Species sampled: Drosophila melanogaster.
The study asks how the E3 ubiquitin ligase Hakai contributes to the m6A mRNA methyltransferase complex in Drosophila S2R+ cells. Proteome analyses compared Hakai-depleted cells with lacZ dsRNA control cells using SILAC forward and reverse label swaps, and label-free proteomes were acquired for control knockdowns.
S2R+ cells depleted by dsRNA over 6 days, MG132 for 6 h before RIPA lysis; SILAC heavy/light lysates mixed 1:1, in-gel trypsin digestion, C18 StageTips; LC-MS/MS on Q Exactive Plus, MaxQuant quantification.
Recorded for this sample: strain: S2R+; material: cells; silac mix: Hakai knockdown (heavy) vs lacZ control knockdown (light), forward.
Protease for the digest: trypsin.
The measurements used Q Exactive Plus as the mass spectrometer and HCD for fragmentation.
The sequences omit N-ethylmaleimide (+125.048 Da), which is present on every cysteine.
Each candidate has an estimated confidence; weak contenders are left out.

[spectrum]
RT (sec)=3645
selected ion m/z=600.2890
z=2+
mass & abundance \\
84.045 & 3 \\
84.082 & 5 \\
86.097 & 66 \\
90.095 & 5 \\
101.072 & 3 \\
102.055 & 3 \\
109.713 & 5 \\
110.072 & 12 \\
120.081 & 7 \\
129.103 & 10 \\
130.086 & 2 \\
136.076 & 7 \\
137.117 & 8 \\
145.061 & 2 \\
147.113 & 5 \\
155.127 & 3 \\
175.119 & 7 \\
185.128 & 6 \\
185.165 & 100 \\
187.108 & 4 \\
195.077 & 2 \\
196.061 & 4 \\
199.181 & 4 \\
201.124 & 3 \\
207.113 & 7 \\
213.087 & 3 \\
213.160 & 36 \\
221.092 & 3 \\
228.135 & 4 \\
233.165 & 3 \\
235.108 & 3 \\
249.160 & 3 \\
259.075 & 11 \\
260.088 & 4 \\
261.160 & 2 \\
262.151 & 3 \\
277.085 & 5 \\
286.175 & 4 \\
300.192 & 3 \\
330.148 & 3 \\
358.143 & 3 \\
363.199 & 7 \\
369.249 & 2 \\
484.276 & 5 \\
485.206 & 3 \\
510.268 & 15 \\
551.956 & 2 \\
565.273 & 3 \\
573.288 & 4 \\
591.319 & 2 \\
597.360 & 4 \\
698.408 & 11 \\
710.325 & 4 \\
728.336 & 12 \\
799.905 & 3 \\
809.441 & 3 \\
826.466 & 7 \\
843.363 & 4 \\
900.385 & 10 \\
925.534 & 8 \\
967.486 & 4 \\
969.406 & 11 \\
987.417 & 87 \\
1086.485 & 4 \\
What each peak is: 175.119 -> y(1)+ +R; 262.151 -> y(2)+ +S; 363.199 -> y(3)+ +T; 510.268 -> y(4)+ +F; 728.336 -> y(5)+ +W[+31.9898]; 843.363 -> y(6)+ +D; 900.385 -> y(7)+ +G; 987.417 -> y(8)+ +S; 1086.485 -> y(9)+ +V; 213.160 -> b(2)+ +LV; 300.192 -> b(3)+ +S; 710.325 -> y(5)-H2O+; 969.406 -> y(8)-H2O+; 485.206 -> y(8)-H2O++; 185.165 -> a(2)+; 145.061 -> internal-SG; 187.108 -> internal-VS; 260.088 -> internal-SGD; 86.097 -> imm L/I; 120.081 -> imm F
Proposed sequence: LVSGDW[+31.9898]FTSR
ID confidence: 90%
Modifications: dioxidation on W6
Calculated mass: 1198.5619 Da
Error: +1.3 ppm
From protein: Serine/threonine-protein phosphatase PP2A 65 kDa regulatory subunit (Pp2A-29B, P36179)
Location: 137-146